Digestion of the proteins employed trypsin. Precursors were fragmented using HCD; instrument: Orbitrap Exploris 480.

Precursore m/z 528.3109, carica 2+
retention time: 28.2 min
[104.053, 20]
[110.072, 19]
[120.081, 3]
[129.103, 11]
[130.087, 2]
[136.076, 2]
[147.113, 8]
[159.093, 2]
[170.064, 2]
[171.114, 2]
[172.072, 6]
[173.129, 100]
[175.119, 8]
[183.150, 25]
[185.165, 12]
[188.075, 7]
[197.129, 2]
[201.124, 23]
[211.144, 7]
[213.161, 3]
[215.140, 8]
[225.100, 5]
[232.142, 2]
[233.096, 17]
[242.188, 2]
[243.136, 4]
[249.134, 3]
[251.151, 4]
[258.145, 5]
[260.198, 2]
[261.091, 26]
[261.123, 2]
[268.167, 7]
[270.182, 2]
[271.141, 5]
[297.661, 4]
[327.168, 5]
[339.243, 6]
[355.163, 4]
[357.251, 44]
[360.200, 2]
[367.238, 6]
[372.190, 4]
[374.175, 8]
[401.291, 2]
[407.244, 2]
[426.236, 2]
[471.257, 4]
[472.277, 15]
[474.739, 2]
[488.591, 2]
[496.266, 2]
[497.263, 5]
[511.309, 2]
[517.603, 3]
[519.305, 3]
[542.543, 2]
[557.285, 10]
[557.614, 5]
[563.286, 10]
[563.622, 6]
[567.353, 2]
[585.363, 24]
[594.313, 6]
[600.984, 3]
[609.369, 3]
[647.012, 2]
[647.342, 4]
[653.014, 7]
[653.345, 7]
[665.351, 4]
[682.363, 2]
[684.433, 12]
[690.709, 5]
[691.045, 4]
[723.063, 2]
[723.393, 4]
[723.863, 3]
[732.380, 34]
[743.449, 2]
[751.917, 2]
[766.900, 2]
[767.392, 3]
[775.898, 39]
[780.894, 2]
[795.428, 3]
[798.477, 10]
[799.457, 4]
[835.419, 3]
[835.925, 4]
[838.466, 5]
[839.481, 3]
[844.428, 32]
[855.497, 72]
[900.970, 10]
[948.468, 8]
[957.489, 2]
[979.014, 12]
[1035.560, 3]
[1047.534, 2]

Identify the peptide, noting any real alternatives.
SLGNVIDPLK, probability 99%

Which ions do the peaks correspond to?
173.13 a2; 855.50 y8; 357.25 y3; 585.36 y5; 201.12 b2; 472.28 y4; 684.43 y6; 129.10 y1-H2O; 798.48 y7; 147.11 y1; 339.24 y3-H2O; 838.47 y8-NH3; 271.14 int GNV; 258.15 b3; 355.16 b4-NH3; 471.26 b5; 372.19 b4; 519.31 prec-H2O²⁺; 130.09 y1-NH3; 567.35 y5-H2O; 260.20 y2; 242.19 y2-H2O

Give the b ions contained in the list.
b2, b3, b4 and b5.

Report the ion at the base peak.
m/z 173.129 is labelled a2, which refers to the first 2 residues (SL), charge 1+, minus CO.

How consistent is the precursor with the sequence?
The error is +4.7 ppm relative to the theoretical m/z of 528.3084.